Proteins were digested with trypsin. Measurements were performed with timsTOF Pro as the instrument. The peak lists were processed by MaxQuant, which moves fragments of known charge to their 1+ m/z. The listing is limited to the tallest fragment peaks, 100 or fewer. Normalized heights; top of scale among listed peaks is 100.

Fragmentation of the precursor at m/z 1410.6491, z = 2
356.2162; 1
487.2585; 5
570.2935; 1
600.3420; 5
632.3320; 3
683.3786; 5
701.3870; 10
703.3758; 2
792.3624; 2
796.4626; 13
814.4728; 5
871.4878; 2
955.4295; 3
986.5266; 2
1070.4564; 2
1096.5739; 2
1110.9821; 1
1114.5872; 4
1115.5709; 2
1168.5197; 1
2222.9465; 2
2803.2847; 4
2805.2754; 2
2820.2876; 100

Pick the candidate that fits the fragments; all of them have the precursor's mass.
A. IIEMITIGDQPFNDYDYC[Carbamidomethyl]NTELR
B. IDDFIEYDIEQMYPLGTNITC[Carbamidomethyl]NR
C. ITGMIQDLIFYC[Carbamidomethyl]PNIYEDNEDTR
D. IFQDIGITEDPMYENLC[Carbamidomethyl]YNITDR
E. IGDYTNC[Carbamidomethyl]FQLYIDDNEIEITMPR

A

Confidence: confident
Matched peaks: y(5) = 632.3320; y(6) = 792.3624; y(7) = 955.4295; y(8) = 1070.4564; y(18)^2 = 1110.9821; b(3) = 356.2162; b(4) = 487.2585; b(5) = 600.3420; b(6) = 701.3870; b(7) = 814.4728; b(8) = 871.4878; b(9) = 986.5266; b(10) = 1114.5872; b(6)-18 = 683.3786; b(7)-18 = 796.4626; b(10)-18 = 1096.5739; p = 2820.2876